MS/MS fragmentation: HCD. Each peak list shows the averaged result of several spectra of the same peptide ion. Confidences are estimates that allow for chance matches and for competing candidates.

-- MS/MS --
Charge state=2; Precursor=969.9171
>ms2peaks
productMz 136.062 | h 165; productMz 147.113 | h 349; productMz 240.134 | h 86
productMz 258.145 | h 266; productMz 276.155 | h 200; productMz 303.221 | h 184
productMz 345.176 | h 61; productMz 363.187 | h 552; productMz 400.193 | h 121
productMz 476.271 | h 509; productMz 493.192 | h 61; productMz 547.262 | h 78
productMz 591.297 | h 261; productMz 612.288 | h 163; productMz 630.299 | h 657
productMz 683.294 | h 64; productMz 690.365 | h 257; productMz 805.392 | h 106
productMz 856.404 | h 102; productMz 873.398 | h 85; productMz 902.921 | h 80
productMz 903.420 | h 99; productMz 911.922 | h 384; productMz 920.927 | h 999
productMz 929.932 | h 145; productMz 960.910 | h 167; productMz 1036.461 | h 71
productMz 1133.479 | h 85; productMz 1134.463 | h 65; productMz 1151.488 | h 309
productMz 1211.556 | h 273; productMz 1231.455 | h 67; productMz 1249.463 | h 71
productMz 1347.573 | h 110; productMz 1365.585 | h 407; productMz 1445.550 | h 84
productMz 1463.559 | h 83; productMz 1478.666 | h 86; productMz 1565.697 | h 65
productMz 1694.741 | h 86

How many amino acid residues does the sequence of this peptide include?
The peptide has 15 residues.

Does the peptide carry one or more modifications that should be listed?
Yes. On the peptide: phosphorylation on T5.

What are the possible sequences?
{"ENRFT[Phospho]GWYDVDLSEK": "99%"}

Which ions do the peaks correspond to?
147.113 is y1; 276.155 is y2; 363.187 is y3; 476.271 is y4; 591.297 is y5; 690.365 is y6; 805.392 is y7; 1211.556 is y10; 400.193 is b3; 547.262 is b4; 1249.463 is b9; 1463.559 is b11; 258.145 is y2-H2O; 345.176 is y3-H2O; 856.404 is y14-H3PO4++; 630.299 is b5-H3PO4; 873.398 is b7-H3PO4; 1036.461 is b8-H3PO4; 1151.488 is b9-H3PO4; 1231.455 is b9-H2O; 1365.585 is b11-H3PO4; 1445.550 is b11-H2O; 683.294 is b11-H3PO4++; 1478.666 is b12-H3PO4; 1565.697 is b13-H3PO4; 1694.741 is b14-H3PO4; 920.927 is p-H3PO4++; 960.910 is p-H2O++; 493.192 is internal YDVD

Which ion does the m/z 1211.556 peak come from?
The peak at m/z 1211.556 is assigned to y10, which represents the last 10 residues (GWYDVDLSEK), charge 1+.